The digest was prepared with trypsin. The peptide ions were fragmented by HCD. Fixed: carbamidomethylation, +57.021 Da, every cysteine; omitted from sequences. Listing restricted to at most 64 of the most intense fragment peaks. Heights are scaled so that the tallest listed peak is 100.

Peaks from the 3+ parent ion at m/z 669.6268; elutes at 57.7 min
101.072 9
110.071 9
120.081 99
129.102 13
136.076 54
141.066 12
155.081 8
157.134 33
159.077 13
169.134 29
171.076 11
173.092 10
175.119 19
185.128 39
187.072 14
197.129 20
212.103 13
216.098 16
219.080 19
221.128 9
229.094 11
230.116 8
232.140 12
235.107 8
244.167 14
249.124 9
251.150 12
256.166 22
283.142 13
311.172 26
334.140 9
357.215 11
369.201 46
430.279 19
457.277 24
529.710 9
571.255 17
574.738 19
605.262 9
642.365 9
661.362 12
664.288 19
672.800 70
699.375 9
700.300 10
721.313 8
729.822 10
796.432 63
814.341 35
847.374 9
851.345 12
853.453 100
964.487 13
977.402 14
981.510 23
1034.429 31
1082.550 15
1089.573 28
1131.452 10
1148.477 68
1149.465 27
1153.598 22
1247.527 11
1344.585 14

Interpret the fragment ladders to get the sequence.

Taking the precursor at m/z 669.6268 with its charge of 3+, we get a neutral mass of 2005.859 Da.

y series read C-terminus first; origin at water plus a proton (19.018):
y1 175.119: +156.101 = R
y2 232.140: +57.021 = G
y3 369.201: +137.061 = H
y5 571.255: +202.054 = a gap that may be D + S (this step gives no order)
y6 700.300: +129.045 = E
y7 814.341: +114.041 = N
y8 977.402: +163.061 = Y
y9 1034.429: +57.027 = G
y10 1148.477: +114.048 = N
y11 1247.527: +99.050 = V
y12 1344.585: +97.058 = P
What remains between the final y ion and the whole peptide (MH+)? 662.28 = an unread stretch

We read the b series from the N-terminus, starting from a proton (1.007):
b(n) 187.072: +186.065 = a gap that may be W, or A + D, or E + G (this step gives no order)
b(n) 334.140: +147.068 = F

From b 334.140, y 1344.585 and the neutral mass: 329.15 = an unread stretch

Reading, N- to C-terminus: (186.065 Da)F(329.15 Da)PVNGYNE(202.054 Da)HGR (unresolved stretches are given as masses).

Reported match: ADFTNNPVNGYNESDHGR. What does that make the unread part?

AD accounts for the 186.065 gap (calc. 186.064).
TNN accounts for the 329.15 gap (calc. 329.134).
SD accounts for the 202.054 gap (calc. 202.059).
Total: 2005.851 Da calculated, 2005.859 Da from the precursor.

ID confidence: near certain
Marked peaks: 110.071 = H immonium | 120.081 = F immonium | 136.076 = Y immonium | 159.077 = a2 | 169.134 = int. PV-CO | 175.119 = y1 | 187.072 = b2 | 197.129 = int. PV | 212.103 = int. NP | 216.098 = int. TN | 221.128 = int. FT-CO | 229.094 = int. NN | 232.140 = y2 | 249.124 = int. FT | 311.172 = int. NPV | 334.140 = b3 | 369.201 = y3 | 571.255 = y5 | 574.738 = y10^2 | 664.288 = y12-NH3^2 | 672.800 = y12^2 | 700.300 = y6 | 721.313 = y13-NH3^2 | 729.822 = y13^2 | 814.341 = y7 | 977.402 = y8 | 1034.429 = y9 | 1131.452 = y10-NH3 | 1148.477 = y10 | 1247.527 = y11 | 1344.585 = y12